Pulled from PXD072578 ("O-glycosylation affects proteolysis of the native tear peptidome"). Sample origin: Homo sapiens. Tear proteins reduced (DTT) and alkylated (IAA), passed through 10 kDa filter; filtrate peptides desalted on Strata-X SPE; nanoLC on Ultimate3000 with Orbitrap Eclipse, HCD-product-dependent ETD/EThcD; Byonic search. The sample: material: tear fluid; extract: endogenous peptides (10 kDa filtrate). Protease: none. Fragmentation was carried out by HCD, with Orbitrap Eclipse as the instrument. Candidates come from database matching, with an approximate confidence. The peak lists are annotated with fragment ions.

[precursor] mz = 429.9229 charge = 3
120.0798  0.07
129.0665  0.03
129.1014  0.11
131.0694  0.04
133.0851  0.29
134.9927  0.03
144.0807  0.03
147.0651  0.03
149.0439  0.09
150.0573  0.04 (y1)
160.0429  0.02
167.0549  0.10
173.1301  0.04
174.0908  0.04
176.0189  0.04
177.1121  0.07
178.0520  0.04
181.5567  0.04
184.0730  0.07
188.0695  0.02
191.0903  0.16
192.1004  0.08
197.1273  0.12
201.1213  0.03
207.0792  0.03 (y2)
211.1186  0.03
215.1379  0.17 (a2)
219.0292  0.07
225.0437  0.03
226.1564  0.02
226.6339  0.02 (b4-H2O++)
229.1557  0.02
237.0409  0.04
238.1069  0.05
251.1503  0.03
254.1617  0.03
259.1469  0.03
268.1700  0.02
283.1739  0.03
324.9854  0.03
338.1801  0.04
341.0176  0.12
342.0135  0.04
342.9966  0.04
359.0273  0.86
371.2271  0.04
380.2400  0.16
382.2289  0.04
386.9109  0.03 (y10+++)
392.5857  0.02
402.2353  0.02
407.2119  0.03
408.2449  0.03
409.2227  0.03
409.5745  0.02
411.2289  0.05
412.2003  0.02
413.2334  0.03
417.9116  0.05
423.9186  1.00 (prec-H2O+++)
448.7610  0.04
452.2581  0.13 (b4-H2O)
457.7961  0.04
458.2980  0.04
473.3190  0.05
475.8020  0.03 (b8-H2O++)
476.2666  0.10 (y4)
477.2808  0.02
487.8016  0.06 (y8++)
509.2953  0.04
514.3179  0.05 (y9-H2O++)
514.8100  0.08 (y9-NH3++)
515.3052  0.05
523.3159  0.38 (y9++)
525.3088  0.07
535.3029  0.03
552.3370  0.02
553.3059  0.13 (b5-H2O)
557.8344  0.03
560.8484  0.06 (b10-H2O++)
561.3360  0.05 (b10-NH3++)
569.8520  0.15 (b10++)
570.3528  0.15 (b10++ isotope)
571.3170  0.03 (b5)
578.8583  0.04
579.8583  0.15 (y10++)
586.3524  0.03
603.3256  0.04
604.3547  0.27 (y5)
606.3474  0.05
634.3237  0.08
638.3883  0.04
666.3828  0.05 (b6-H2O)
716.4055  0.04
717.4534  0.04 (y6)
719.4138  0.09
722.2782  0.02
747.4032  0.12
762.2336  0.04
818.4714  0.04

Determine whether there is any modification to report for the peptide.
Negative.

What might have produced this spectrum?
  ELARTLKRLGM - confident